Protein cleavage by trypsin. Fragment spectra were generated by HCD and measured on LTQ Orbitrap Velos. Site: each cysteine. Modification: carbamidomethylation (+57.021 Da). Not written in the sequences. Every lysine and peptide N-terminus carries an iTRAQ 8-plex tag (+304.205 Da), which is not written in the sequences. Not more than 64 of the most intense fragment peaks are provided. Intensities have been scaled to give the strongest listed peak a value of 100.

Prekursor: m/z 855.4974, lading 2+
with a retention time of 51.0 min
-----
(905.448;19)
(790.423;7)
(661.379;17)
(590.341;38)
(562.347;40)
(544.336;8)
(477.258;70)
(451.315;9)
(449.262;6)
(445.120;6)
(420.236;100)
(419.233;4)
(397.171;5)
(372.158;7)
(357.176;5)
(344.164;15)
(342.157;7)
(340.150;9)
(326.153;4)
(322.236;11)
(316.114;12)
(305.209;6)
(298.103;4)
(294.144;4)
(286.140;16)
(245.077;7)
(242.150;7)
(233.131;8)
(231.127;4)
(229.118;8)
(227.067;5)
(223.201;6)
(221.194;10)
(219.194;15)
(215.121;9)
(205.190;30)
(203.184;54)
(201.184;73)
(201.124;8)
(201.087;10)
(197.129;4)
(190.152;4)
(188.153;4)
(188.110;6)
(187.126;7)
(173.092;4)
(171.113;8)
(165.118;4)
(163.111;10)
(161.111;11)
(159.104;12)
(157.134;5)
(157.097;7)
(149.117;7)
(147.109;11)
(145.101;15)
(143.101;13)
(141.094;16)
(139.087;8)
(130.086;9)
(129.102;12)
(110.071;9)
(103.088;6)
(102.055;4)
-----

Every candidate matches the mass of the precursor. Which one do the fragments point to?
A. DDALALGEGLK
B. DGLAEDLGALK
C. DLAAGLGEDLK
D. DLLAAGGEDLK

The peptide is DGLAEDLGALK (B). The matched b and y ions number 3 for A, 7 for B, 2 for C and 2 for D.

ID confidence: very high, 99%
Peak labels: imm(E) = 102.055; int. GLA = 242.150; int. DLG = 286.140; int. AED-H2O = 298.103; tag ion = 305.209; int. AED = 316.114; int. DLGA = 357.176; b1 = 420.236; a2 = 449.262; y1 = 451.315; b2 = 477.258; a3 = 562.347; b3 = 590.341; b4 = 661.379; b5 = 790.423; b6 = 905.448